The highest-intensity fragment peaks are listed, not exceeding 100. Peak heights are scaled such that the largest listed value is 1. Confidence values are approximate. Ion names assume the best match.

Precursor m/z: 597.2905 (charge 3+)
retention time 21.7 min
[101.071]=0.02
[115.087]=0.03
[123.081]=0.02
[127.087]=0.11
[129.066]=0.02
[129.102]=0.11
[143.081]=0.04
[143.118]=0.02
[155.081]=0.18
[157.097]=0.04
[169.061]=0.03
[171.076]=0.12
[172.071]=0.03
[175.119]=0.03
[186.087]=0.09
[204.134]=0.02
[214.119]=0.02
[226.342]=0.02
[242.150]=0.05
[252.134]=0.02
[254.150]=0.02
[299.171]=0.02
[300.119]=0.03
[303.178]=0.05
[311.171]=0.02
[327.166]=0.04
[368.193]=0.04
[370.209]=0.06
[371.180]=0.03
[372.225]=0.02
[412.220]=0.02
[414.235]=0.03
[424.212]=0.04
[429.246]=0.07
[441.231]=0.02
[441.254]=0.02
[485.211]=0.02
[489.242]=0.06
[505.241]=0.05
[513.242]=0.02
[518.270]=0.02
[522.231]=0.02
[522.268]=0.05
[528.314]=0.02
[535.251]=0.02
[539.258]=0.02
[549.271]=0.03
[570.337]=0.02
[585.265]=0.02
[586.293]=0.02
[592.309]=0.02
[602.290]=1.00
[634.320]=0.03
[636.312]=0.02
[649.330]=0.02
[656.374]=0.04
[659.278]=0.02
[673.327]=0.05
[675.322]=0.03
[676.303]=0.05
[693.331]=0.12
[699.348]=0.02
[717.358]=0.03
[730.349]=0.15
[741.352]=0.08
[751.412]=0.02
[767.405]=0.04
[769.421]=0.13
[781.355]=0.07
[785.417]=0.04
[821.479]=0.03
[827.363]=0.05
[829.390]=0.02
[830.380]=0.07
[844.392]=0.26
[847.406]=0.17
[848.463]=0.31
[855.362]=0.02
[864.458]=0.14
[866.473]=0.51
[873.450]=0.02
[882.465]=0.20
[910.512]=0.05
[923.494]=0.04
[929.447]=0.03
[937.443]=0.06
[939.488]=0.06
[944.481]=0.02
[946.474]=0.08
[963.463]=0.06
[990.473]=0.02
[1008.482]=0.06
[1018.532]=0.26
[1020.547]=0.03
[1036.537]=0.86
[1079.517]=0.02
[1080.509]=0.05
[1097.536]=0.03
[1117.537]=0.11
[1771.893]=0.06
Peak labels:
175.119 y1 +R
303.178 y3 +AG
489.242 y5 +GE
602.290 y6 +P[Oxidation]
673.327 y7 +A
730.349 y8 +G
844.392 y9 +N
1097.536 y12 +PGV
549.271 y12++
741.352 y16++
155.081 b2 +GP
252.134 b3 +P
522.268 b6 +GNV
693.331 b8 +GN
847.406 b10 +PG
946.474 b11 +V
1117.537 b13 +NG
585.265 y6-NH3
827.363 y9-NH3
1079.517 y12-H2O
1080.509 y12-NH3
505.241 b6-NH3
675.322 b8-H2O
676.303 b8-NH3
829.390 b10-H2O
830.380 b10-NH3
929.447 b11-NH3
127.087 a2
254.150 internal PGV
300.119 internal P[Oxidation]GE
368.193 internal PGNV
539.258 internal PGNVGN
Putative peptide: GPPGNVGNPGVNGAP[Oxidation]GEAGR
Estimated confidence: likely
Observed mass: 1788.850 Da

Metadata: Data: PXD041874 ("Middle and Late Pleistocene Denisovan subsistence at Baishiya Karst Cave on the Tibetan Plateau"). Palaeoproteomic (ZooMS and shotgun LC-MS/MS) study of the Pleistocene faunal assemblage from a cave on the Tibetan Plateau, used to identify animal taxa and a hominin rib and to study Denisovan subsistence. Modern reference bones of mammal species living in or around the Tibetan Plateau were analysed by LC-MS/MS to build a collagen peptide reference database for taxonomic identification. The sample: material: bone; setting: modern reference specimen. The peptides result from digestion with trypsin. The mass spectrometer was Orbitrap Exploris 480.